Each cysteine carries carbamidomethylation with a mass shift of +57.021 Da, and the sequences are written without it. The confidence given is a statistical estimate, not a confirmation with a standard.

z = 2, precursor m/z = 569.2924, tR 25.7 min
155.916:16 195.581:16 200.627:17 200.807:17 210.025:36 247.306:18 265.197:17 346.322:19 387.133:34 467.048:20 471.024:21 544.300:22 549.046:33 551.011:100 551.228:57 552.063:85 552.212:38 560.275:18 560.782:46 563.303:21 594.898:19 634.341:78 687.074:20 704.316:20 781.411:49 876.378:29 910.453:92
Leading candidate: LNEFAESLSK
Estimated probability: 99%
Neutral mass: 1136.570 Da
Annotation: {"y8": 910.453, "y6": 634.341, "y7": 781.411, "prec-NH3++": 560.782, "y5": 563.303, "b6": 704.316}

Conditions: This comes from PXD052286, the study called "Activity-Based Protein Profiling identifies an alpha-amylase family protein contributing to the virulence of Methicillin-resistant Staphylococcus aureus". Organism: Staphylococcus aureus. Sample details: strain: USA300 JE2; material: cells; medium: tryptic soy agar with 100 mM MgCl2; time: 24 h growth; extract: streptavidin enrichment of probe-labelled proteins. Proteolysis was carried out with trypsin. Data were collected with CID fragmentation on LTQ Orbitrap.